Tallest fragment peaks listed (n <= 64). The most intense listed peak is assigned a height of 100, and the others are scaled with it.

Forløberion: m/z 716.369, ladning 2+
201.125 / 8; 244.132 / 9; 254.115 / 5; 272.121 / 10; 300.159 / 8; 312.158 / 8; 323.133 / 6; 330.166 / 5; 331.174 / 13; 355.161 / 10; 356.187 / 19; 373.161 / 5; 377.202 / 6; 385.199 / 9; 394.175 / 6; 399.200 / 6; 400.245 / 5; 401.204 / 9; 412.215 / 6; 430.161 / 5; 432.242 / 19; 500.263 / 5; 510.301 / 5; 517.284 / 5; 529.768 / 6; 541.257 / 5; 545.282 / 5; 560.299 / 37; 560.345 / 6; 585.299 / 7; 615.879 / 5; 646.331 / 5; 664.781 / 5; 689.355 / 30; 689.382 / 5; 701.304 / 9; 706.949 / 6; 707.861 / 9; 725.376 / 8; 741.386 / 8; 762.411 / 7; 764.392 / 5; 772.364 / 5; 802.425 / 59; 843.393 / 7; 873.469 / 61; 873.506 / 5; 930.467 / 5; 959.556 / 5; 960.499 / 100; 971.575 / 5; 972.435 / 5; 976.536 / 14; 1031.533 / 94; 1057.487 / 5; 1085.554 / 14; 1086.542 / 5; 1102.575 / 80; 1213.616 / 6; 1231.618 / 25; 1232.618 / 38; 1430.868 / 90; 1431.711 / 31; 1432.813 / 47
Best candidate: TVEAASALEQGDLK
Assignment confidence: 99%
Chemical formula: C60H102N16O24 | Calculated mass: 1430.7253 Da | Explained intensity: 55% | Cleavages seen: 9 of 13 | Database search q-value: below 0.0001 | From protein: Galactokinase (galK, P0A6T4) | Location: 275-288
Peak annotations: 432.242 is y4 | 560.299 is y5 | 689.355 is y6 | 802.425 is y7 | 873.469 is y8 | 960.499 is y9 | 1031.533 is y10 | 1102.575 is y11 | 1231.618 is y12 | 201.125 is b2 | 330.166 is b3 | 401.204 is b4 | 1085.554 is y11-NH3 | 1213.616 is y12-H2O | 312.158 is b3-H2O | 541.257 is b6-H2O | 725.376 is b8-H2O | 707.861 is precursor-NH3++ | 430.161 is internal EQGD

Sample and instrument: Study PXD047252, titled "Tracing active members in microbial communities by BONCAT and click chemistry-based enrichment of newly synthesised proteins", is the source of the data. The study covers Saccharomyces cerevisiae and Escherichia coli str. K-12 substr. W3110. Sample details: extract: newly synthesised protein eluate (amino acid-blocked streptavidin beads). Protease for the digest: trypsin. Spectrometer: Bruker Daltonics timsTOF series.